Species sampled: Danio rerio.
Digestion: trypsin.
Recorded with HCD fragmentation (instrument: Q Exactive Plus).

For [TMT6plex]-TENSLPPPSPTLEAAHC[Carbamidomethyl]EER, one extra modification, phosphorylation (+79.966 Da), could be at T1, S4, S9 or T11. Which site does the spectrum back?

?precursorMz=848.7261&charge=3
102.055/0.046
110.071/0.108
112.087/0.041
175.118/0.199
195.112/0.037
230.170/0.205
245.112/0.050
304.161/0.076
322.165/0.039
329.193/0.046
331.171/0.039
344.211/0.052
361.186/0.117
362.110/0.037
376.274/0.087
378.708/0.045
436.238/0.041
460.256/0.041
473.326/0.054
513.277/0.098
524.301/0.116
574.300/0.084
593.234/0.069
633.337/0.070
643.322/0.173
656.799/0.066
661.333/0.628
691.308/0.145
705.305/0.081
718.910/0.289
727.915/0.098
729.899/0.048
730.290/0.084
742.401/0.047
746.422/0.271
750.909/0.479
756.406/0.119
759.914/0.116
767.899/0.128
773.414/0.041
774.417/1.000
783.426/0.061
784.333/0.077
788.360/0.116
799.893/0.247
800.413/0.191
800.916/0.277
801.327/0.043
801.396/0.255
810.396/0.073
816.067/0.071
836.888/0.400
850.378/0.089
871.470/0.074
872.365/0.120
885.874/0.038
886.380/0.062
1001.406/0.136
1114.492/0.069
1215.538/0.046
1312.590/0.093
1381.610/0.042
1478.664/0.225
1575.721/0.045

Ion(s) y11++ at 656.799, y10 at 1215.538 and y11 at 1312.590: match for S9, no match for T11. Ion evidence (b4 at 661.333, b5 at 774.417 and b6 at 871.470) fits S9, not S4. Modification at S9 explains b3 at 574.300, b4 at 661.333 and b5 at 774.417; modification at T1 does not. It is on S9, making the peptide [TMT6plex]-TENSLPPPS[Phospho]PTLEAAHC[Carbamidomethyl]EER.

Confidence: 99%
Matched peaks:
m/z 175.118: y1
m/z 304.161: y2
m/z 593.234: y4
m/z 730.290: y5
m/z 801.327: y6
m/z 872.365: y7
m/z 1001.406: y8
m/z 1114.492: y9
m/z 1215.538: y10
m/z 1312.590: y11
m/z 656.799: y11++
m/z 885.874: y15++
m/z 460.256: b2
m/z 574.300: b3
m/z 661.333: b4
m/z 774.417: b5
m/z 871.470: b6
m/z 1381.610: y12-H3PO4
m/z 691.308: y12-H3PO4++
m/z 1478.664: y13-H3PO4
m/z 1575.721: y14-H3PO4
m/z 788.360: y14-H3PO4++
m/z 836.888: y15-H3PO4++
m/z 643.322: b4-H2O
m/z 756.406: b5-H2O
m/z 633.337: a4
m/z 746.422: a5
m/z 816.067: p-H3PO4+++
m/z 195.112: internal PP
m/z 362.110: internal PPS[Phospho]
m/z 102.055: imm E
m/z 110.071: imm H
m/z 112.087: imm R-NH3
m/z 230.170: cleaved tag
m/z 886.380: y15++ isotope